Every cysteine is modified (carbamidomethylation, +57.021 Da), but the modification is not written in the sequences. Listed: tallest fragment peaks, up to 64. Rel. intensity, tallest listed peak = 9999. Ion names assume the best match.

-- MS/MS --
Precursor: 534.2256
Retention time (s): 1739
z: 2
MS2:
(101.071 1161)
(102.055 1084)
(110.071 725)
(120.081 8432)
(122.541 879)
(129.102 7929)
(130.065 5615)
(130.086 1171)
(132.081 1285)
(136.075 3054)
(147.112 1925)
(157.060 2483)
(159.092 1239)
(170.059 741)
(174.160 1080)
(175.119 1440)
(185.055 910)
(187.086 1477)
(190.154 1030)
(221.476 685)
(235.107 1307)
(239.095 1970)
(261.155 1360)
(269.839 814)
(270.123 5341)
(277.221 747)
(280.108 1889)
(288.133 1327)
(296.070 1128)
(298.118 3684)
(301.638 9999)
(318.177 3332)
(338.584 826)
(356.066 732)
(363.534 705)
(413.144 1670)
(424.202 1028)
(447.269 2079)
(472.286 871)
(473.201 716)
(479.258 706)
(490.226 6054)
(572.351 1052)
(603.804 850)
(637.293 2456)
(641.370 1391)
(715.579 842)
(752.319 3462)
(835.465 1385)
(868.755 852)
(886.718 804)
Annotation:
- y1 +K, 147.112
- y2 +N, 261.155
- y3 +G, 318.177
- y5 +GD, 490.226
- y6 +F, 637.293
- y7 +D, 752.319
- y1-H2O, 129.102
- y1-NH3, 130.086
- y5-NH3, 473.201
- b2-H2O, 298.118
- b3-H2O, 413.144
- a1, 102.055
- a2, 288.133
- imm(F), 120.081
- imm(W), 159.092
Peptide: EWDFGDGNK (0.99)
Elemental formula: C47H62N12O17
Calculated mass: 1066.4356 Da
Mass error: +1.0 ppm
Intensity explained: 43%
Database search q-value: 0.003
Neutral mass: 1066.437 Da
Residues the ladder does not order: E1-W2, G5-D6

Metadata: Cleaved with trypsin. Instrument: Q Exactive HF-X, HCD.